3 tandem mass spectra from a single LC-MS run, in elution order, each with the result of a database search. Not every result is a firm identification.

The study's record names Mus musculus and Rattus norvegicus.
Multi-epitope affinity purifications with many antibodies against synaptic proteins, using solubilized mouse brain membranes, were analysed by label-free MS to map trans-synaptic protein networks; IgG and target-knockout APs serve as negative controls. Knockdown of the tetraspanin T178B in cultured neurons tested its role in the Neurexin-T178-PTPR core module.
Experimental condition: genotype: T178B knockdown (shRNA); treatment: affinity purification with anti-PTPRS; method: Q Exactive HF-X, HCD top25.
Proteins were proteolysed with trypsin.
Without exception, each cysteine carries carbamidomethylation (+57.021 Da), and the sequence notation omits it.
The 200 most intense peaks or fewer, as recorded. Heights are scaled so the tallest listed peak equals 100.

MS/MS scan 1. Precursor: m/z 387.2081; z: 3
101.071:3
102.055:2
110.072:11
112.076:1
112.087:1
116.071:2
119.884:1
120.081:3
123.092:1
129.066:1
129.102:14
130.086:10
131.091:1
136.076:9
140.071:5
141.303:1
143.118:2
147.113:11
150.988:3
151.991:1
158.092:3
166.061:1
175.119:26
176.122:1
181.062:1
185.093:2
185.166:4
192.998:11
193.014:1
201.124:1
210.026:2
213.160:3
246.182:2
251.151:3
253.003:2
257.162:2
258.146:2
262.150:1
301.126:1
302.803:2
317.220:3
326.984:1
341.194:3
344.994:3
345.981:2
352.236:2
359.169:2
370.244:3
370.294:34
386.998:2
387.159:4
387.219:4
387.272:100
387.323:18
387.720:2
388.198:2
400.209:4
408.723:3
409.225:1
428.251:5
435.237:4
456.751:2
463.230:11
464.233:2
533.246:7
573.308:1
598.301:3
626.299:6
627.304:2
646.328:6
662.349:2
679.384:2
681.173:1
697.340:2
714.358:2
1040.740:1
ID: no peptide assigned

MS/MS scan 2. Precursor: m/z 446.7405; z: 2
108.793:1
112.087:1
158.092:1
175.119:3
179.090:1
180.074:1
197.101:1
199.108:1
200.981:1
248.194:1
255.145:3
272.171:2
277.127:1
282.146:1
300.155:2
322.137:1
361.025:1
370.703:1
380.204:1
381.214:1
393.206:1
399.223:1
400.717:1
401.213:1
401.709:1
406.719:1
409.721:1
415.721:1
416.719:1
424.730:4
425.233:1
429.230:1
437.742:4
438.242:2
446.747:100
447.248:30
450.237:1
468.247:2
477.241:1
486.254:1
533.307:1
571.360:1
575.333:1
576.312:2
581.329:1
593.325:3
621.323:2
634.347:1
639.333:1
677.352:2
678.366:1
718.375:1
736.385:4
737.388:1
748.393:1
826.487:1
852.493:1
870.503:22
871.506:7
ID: RPGFYPR - uncertain, 50%; or something unlisted - uncertain, 50%
Fragment assignments: 112.087 -> R-17 immonium | 158.092 -> y1-17 | 175.119 -> y1 | 255.145 -> y2-17 | 272.171 -> y2 | 437.742 -> prec-18^2 | 438.242 -> prec-18^2 13C | 446.747 -> prec^2 | 447.248 -> prec^2 13C | 593.325 -> a5 | 621.323 -> b5 | 639.333 -> y5 | 718.375 -> b6 | 736.385 -> y6 | 737.388 -> y6 13C

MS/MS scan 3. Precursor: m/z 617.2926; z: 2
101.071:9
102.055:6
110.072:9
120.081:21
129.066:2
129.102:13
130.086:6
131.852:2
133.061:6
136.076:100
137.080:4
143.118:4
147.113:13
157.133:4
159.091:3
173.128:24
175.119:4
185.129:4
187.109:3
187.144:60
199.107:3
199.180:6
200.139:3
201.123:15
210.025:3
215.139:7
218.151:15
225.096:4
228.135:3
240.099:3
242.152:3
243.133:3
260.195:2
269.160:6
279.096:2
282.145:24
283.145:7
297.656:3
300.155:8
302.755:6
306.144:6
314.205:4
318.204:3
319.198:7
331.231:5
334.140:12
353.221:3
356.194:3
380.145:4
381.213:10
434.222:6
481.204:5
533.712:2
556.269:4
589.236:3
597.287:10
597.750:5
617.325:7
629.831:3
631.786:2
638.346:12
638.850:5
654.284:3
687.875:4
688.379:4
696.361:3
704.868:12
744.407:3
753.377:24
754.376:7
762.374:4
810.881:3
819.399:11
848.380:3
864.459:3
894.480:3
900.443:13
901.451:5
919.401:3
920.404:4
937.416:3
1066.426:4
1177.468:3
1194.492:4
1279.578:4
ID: no reliable match